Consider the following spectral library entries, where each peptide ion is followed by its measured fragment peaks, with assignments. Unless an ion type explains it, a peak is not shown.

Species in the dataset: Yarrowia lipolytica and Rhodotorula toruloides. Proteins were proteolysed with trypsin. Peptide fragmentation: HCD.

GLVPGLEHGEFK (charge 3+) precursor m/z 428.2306
110.07 5 imm H
120.08 4 imm F
129.10 11 y1-H2O
130.09 5 y1-NH3
143.12 35 a2
147.11 11 y1
171.11 17 b2
268.16 4 int PGL
270.18 4 b3
294.18 13 y2
338.51 13 y9³⁺
397.21 4 int PGLE
458.73 9 y8²⁺
480.24 7 y4
498.25 3 y9-H2O²⁺
507.26 100 y9²⁺
534.27 4 int PGLEH
556.79 9 y10²⁺
617.30 13 y5
746.35 8 y6
859.43 7 y7
916.45 20 y8
How sure: confident, 99%

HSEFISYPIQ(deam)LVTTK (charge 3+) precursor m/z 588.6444
110.07 9 imm H
120.08 14 imm F
136.07 94 imm Y
225.10 9 b2
331.20 7 y3-H2O
340.19 8 int PIQ(deam)
342.16 14 b6-H2O²⁺
349.21 12 y3
356.21 8 int IQ(deam)L
430.27 10 y4-H2O
450.77 100 y8²⁺
501.21 23 b4
543.35 18 y5-H2O
552.34 8 int PIQ(deam)LV
561.36 13 y5
614.29 15 b5
683.31 81 b6-H2O
690.40 46 y6
701.33 31 b6
803.48 31 y7
836.39 11 a7
846.38 28 b7-H2O
864.39 32 b7
900.54 96 y8
How sure: confident, 99%

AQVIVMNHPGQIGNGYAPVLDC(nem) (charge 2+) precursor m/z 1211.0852
169.13 18 int PV-CO
183.08 4 b2-NH3
197.13 27 int PV
200.10 22 b2
229.12 7 int LD
247.07 18 y1
268.17 6 int APV
299.17 25 b3
310.21 15 int PVL
362.10 12 y2
381.25 6 int APVL
412.25 10 b4
425.24 33 int PVLD
475.18 20 y3
511.32 6 b5
671.31 100 y5
742.34 23 y6
876.44 9 b8-NH3
893.47 12 b8
1175.61 7 b11
1176.60 9 b11+i
1288.67 6 b12
1679.83 13 b16
1750.86 33 b17
1751.87 59 b17+i
How sure: confident, 99%